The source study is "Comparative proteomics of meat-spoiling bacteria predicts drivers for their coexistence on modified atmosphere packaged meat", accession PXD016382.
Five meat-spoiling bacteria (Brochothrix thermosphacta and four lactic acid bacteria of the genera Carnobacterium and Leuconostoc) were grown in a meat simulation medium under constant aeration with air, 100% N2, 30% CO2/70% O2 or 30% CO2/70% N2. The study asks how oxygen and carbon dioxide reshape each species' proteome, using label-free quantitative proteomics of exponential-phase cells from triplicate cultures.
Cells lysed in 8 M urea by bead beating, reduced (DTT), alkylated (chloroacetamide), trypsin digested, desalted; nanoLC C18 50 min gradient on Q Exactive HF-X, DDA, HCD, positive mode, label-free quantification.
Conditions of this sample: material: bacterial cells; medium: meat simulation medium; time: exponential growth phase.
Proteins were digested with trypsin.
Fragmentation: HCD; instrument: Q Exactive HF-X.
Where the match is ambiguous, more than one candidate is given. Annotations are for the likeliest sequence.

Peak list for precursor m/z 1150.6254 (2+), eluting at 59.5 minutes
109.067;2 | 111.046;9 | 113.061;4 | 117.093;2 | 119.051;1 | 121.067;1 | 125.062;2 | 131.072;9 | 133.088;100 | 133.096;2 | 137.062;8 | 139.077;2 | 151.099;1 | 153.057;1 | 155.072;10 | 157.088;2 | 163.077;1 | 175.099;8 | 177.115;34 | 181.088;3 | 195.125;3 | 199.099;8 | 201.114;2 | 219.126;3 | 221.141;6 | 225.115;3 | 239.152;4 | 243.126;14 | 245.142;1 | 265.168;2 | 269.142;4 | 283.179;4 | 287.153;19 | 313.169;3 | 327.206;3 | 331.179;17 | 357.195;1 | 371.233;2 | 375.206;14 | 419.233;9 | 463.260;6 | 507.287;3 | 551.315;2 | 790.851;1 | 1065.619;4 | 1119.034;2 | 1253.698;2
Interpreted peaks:
- y11, 1065.619
- y13, 1253.698
Candidates:
  SLEFDTIAAVSTPPGEGAIGIVR (confidence 60%)
Precursor neutral mass: 2299.236 Da